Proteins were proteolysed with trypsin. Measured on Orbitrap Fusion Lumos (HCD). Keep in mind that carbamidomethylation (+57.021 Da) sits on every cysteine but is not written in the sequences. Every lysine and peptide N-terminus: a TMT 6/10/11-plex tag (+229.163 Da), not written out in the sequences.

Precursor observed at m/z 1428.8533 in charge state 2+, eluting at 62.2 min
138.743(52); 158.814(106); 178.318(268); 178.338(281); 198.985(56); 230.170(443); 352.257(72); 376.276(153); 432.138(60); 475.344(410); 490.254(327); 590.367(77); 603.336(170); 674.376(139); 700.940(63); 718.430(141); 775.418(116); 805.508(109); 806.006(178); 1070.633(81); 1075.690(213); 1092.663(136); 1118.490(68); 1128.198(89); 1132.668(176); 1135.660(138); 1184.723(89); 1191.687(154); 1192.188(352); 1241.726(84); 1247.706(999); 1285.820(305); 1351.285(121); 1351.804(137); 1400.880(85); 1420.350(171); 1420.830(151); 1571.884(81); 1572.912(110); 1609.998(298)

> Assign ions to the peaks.
b7	1247.706
intact tag	230.170
y2	475.344
b15++ isotope	1192.188
b2	490.254
y7	1285.820
y10	1609.998
y5	1075.690
y10++ isotope	806.006
b6	1132.668
precursor-NH3++	1420.350
b3	603.336
b15++	1191.687
y1	376.276
y4	718.430
b4	674.376
b5	775.418
y10++	805.508
b10	1571.884
y3	590.367

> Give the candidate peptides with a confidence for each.
MEIATKDPLNPIKQDVK, 99%

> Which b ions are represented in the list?
b2, b3, b4, b5, b6, b7, b10 and b15.

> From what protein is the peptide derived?
Inorganic pyrophosphatase (PPA1, Q15181), residues 58 to 74.

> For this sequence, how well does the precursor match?
m/z (calc) = 1428.8556; error = -1.6 ppm.